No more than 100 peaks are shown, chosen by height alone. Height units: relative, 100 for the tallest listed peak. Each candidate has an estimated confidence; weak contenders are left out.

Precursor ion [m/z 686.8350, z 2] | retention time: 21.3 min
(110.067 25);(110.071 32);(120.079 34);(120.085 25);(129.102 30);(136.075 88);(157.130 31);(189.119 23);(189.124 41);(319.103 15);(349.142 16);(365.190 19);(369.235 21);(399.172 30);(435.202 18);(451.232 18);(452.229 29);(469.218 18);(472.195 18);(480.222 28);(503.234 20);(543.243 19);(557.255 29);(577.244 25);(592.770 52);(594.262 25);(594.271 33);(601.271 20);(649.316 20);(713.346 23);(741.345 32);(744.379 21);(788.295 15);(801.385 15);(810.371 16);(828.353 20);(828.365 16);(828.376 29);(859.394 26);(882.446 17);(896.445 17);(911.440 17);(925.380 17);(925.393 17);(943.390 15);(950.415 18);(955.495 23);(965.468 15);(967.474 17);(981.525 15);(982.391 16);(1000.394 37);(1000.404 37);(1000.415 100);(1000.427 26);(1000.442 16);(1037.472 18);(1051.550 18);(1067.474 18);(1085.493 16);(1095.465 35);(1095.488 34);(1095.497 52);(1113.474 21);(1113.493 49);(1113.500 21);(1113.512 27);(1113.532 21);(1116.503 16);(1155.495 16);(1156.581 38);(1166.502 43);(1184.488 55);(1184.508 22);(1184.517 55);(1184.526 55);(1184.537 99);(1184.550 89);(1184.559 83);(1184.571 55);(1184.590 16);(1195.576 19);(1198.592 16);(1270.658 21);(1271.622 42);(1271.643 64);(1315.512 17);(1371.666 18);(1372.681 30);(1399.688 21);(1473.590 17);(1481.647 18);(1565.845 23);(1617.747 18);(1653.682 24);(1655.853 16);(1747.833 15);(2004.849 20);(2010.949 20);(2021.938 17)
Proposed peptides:
  GDGIHNFSDGLAIG (low)
  GDGLHNFSDGLAIG (low)
Neutral mass: 1371.655 Da
Fragment matches for the first candidate: 110.071 is immonium H, 120.079 is immonium F, 189.124 is y2, 365.190 is internal IHN, 399.172 is internal HNF, 452.229 is a5, 472.195 is b9²⁺, 480.222 is b5, 557.255 is b11²⁺, 577.244 is b6-NH3, 592.770 is b12²⁺, 594.262 is b6, 649.316 is b13²⁺, 713.346 is a7, 741.345 is b7, 810.371 is b8-H2O, 828.365 is b8, 925.380 is b9-H2O, 943.390 is b9, 982.391 is b10-H2O, 1000.415 is b10, 1085.493 is a11, 1095.488 is b11-H2O, 1113.493 is b11, 1184.537 is b12

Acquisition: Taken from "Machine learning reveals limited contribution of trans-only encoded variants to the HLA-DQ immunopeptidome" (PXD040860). The sample was obtained from Homo sapiens. Sample details: run type: fraction series; strain: IHW09061; material: HLA-homozygous B lymphoblastoid cells; medium: RPMI with 15% fetal bovine serum and sodium pyruvate; extract: HLA-DQ-bound peptides (SPVL3 antibody affinity eluate); fraction: RP-HPLC fraction 22. Was there a digestion step? No, the peptides were measured without protease treatment. Acquisition instrument: TripleTOF 5600.